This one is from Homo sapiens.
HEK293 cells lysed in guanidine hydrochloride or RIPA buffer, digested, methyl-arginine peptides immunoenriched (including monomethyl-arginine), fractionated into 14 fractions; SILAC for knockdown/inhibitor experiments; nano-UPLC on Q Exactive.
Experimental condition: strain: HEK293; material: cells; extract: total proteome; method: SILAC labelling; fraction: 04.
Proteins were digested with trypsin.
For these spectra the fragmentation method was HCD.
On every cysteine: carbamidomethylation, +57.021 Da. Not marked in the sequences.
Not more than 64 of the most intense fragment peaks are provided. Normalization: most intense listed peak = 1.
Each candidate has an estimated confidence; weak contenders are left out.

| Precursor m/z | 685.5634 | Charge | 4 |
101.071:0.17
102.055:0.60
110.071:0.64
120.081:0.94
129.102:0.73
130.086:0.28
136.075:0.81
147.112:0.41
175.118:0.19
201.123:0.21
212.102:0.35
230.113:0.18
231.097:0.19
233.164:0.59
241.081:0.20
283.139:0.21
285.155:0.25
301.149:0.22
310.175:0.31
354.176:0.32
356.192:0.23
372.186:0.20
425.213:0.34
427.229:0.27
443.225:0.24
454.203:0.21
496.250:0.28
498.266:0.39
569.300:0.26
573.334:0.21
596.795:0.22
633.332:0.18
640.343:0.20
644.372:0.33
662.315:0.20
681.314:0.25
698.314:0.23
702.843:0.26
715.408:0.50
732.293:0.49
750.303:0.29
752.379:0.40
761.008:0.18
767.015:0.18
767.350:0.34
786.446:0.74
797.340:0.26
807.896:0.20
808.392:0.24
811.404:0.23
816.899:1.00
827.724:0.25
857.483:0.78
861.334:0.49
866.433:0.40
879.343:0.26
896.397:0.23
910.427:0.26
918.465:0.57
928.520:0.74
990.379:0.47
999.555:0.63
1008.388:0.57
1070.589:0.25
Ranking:
1) EEGRYDEEVEVYRHHLEQMYK, almost certain, 99%
Mods: none | Molecular formula: C119H175N33O40S | Monoisotopic mass: 2738.2395 Da | Matched intensity: 49% | Bond coverage: 13 of 20 | Protein: Transmembrane protein 201 (TMEM201, Q5SNT2) | Residues: 142-162 | Species: Homo sapiens | Observed mass: 2738.224 Da | Residues the ladder does not order: G3-D6, Y12-H14, E17-Q18
Fragment matches: 147.112 is y1; 310.175 is y2; 698.314 is y5; 811.404 is y6; 702.843 is y10^2; 752.379 is y11^2; 816.899 is y12^2; 866.433 is y13^2; 827.724 is y19^3; 750.303 is b6; 879.343 is b7; 1008.388 is b8; 896.397 is b14^2; 681.314 is b16^3; 767.015 is b18^3; 129.102 is y1-H2O; 130.086 is y1-NH3; 807.896 is y12-H2O^2; 808.392 is y12-NH3^2; 241.081 is b2-H2O; 454.203 is b4-H2O; 732.293 is b6-H2O; 861.334 is b7-H2O; 990.379 is b8-H2O; 102.055 is a1; 231.097 is a2; 101.071 is Imm-Q; 110.071 is Imm-H; 136.075 is Imm-Y; 767.350 is b18^3 13C